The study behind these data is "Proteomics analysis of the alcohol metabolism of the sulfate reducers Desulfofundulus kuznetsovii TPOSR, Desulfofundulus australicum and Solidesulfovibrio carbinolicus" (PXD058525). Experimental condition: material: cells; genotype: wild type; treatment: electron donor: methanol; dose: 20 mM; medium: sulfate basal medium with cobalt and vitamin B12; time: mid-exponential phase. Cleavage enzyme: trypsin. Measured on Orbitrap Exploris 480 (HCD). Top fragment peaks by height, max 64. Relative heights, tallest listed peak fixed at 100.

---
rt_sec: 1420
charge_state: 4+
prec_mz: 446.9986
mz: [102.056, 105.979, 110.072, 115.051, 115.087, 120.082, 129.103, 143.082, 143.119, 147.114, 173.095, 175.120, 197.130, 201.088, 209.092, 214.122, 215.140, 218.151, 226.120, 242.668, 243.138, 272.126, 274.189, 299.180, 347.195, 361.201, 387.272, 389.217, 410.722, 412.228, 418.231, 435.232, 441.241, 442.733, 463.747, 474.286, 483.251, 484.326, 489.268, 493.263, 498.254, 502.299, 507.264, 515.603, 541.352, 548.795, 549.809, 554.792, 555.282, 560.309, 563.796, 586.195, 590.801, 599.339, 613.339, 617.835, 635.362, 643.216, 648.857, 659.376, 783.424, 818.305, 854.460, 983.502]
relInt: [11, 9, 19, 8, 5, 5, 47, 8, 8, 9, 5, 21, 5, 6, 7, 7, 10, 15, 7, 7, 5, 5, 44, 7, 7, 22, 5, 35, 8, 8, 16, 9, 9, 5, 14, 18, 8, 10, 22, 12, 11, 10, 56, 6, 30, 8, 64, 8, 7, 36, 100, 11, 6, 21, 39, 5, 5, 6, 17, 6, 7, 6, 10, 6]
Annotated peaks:
y1 +K: 147.114
y2 +A: 218.151
y3 +E: 347.195
y4 +A: 418.231
y5 +A: 489.268
y6 +A: 560.309
y7 +V: 659.376
b8++: 463.747
b9++ +S: 507.264
b11++ +IV: 613.339
b12++ +A: 648.857
y1-H2O: 129.103
b9-H2O++: 498.254
int. AAA: 214.122
int. AAE: 272.126
imm. E: 102.056
Call: RQGEALRDSIVAAAEAK
ID confidence: almost certain
Other candidates: none close
Modifications: none; Molecular formula: C74H129N25O26; Theoretical neutral mass: 1783.9541 Da; Matched intensity: 33%; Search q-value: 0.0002; Protein match: ATP synthase subunit b (atpF, A0A4P6HP38); Position in protein: 113-129; Observed mass: 1783.965 Da